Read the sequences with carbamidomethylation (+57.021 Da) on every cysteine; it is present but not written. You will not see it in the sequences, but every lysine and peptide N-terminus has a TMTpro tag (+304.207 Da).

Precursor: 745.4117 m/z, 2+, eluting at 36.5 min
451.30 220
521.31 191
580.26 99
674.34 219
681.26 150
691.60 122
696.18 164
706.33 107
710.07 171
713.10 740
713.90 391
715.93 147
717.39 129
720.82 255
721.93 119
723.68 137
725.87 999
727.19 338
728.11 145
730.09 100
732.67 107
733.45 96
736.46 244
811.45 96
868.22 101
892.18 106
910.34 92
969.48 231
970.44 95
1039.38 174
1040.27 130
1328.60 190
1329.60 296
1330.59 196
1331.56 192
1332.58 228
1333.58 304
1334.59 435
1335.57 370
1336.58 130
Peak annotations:
451.30  y1
521.31  b2
580.26  a3
736.46  p-H2O^2+
811.45  y4
969.48  y6
970.44  y6 M+1
1039.38  b7
1040.27  b7 M+1
Putative IDs:
1) TDSACSLK 0.90
Precursor error: -1.0 ppm
Backbone bonds with an ion: 3 of 7
Protein: Nesprin-1 (SYNE1, Q8NF91)
Observed mass: 1488.809 Da

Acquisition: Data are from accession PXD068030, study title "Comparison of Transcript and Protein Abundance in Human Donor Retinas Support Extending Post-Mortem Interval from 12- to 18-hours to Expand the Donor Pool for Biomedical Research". This one is from Homo sapiens. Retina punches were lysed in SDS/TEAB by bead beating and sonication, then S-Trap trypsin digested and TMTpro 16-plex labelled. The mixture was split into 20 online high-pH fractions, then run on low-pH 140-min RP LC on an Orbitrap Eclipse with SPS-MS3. Conditions of this sample: material: retina (macular punch inferior to fovea); mixed in multiplex: post-mortem interval 12 h and 18 h, 7 donors; fraction: high pH fraction 23% acetonitrile. Proteins were digested with trypsin. Setup: Orbitrap Eclipse, CID. Low-resolution MS/MS; allow 0.5 m/z on fragment masses.